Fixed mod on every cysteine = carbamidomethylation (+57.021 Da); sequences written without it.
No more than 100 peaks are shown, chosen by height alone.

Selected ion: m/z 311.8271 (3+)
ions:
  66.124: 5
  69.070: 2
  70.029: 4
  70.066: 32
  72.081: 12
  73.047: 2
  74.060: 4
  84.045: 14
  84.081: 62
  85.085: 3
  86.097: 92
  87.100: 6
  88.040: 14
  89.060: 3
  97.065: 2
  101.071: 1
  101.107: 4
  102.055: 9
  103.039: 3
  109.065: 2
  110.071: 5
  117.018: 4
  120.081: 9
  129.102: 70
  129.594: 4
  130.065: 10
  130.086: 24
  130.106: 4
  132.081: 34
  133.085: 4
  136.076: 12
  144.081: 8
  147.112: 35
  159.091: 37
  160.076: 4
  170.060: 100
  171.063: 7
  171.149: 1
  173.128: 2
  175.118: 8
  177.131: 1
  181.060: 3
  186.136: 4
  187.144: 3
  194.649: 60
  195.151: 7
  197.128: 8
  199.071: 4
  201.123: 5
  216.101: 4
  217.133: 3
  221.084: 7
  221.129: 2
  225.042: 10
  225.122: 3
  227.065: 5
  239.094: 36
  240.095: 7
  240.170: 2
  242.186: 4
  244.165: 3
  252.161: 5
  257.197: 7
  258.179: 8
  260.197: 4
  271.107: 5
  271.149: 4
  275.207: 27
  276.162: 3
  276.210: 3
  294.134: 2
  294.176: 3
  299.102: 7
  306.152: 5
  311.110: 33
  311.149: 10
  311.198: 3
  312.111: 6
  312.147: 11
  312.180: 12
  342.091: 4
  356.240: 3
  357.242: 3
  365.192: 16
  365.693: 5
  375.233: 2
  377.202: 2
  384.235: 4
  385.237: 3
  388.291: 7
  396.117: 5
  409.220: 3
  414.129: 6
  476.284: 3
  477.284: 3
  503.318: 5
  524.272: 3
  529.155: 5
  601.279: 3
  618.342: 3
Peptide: WEDDLKK
Conf.: 0.99
Mods: none | Calculated mass: 932.4603 Da | Cleavages seen: 5 of 6 | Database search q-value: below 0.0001 | Taxon: Mus musculus | Precursor neutral mass: 932.459 Da | Order not fixed by the main ion series: W1-E2
Assignments: 74.060 y1(2+) | 84.045 imm E-H2O | 84.081 imm K-NH3 | 85.085 imm K-NH3+i | 86.097 imm L/I | 87.100 imm L/I+i | 88.040 imm D | 101.107 imm K | 102.055 imm E | 129.102 y1-H2O | 129.594 y2-NH3(2+) | 130.086 y1-NH3 | 147.112 y1 | 159.091 imm W | 186.136 y3-NH3(2+) | 194.649 y3(2+) | 195.151 y3(2+)+i | 252.161 y4(2+) | 257.197 y2-H2O | 258.179 y2-NH3 | 275.207 y2 | 276.210 y2+i | 306.152 parent-NH3(3+) | 365.192 y6-H2O(2+) | 365.693 y6-H2O(2+)+i | 388.291 y3 | 503.318 y4 | 618.342 y5

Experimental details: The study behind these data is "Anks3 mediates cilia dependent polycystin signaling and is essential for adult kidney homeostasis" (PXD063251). The origin of the sample is Mus musculus. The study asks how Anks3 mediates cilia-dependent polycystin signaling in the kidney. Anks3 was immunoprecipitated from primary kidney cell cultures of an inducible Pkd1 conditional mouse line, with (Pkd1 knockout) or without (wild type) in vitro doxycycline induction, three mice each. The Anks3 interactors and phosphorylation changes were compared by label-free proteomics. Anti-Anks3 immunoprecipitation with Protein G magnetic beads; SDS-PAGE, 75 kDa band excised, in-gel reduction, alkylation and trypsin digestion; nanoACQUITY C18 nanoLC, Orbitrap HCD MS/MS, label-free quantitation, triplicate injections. The sample: strain: Pkd1 flox/flox; Pax8rtTA; TetOCre; material: primary kidney cell culture; extract: anti-Anks3 immunoprecipitate, 75 kDa gel band. The proteins were cleaved with trypsin. Mass spectrometer used: Q Exactive Plus.